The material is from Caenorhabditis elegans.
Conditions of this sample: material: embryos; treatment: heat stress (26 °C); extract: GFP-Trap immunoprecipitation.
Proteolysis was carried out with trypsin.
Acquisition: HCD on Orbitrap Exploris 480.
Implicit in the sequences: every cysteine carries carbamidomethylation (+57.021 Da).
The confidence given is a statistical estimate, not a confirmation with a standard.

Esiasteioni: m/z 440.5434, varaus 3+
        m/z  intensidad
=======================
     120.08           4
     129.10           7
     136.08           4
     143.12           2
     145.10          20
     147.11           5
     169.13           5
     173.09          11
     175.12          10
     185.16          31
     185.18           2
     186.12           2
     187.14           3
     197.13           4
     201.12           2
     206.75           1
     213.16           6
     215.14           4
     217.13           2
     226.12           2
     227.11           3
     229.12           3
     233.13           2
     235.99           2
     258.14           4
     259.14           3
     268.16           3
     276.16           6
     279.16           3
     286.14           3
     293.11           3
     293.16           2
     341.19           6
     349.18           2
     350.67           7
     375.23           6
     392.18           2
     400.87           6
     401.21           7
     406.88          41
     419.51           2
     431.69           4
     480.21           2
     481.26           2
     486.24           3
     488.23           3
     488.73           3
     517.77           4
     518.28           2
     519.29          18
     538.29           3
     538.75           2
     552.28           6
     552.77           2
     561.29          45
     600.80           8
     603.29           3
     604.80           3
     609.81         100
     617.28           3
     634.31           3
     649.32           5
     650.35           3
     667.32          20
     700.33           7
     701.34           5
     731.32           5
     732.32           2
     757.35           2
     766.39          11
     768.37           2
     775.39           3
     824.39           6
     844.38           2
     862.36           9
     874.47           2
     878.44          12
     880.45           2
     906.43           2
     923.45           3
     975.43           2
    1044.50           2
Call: TAATLMNMHSSR
Probability: 90%
Not ruled out: none found
Mods: none
Molecular formula: C52H90N18O18S2
Monoisotopic mass: 1318.6122 Da
Precursor error: -2.9 ppm
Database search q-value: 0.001
Source protein: Kinesin-like protein (bmk-1, G5ECF4)
Protein positions: 214-225
Measured neutral mass: 1318.608 Da
Stretches of unproven order: T1-A2
Interpreted peaks:
  145.10 a2
  173.09 b2
  175.12 y1
  226.12 b3-H2O
  349.18 y3
  431.69 y7++
  486.24 y4
  488.23 y8++
  538.75 y9++
  617.28 y5
  731.32 y6
  862.36 y7